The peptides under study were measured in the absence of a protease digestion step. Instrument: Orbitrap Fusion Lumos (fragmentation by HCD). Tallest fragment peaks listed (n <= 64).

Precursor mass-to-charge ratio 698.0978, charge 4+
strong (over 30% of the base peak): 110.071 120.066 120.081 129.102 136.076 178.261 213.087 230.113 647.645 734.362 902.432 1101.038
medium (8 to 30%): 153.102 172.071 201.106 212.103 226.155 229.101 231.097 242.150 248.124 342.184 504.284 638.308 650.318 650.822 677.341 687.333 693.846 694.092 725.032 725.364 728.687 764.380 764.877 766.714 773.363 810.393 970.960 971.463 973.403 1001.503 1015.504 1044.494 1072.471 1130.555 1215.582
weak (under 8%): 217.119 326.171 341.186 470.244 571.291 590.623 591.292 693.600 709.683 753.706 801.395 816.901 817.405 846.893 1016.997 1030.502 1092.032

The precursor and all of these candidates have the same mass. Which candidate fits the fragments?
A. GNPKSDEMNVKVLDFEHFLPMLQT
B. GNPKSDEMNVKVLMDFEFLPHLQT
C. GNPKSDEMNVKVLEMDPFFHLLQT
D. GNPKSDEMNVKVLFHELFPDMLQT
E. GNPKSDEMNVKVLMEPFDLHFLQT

Candidate A, GNPKSDEMNVKVLDFEHFLPMLQT. Ion matches (b and y): 15 for A, 7 for B, 7 for C, 9 for D and 8 for E.

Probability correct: 0.99
Assignments:
- 110.071: imm H
- 120.066: y1
- 120.081: imm F
- 172.071: b2
- 201.106: int. PM-CO
- 212.103: int. NP
- 226.155: int. PK
- 229.101: int. PM
- 230.113: y2-H2O
- 231.097: y2-NH3
- 242.150: int. LQ
- 248.124: y2
- 342.184: int. LPM
- 470.244: int. PMLQ
- 571.291: y5-H2O
- 647.645: b17^3
- 650.318: b12^2
- 650.822: b12^2+i
- 693.600: p-H2O^4
- 693.846: p-NH3^4
- 694.092: p-NH3^4+i
- 734.362: b19^3
- 764.380: b14^2
- 764.877: b14^2+i
- 766.714: b20^3
- 810.393: b21^3
- 902.432: b16^2
- 970.960: b17^2
- 971.463: b17^2+i
- 973.403: b9
- 1044.494: b18^2
- 1072.471: b10
- 1092.032: b19-H2O^2
- 1101.038: b19^2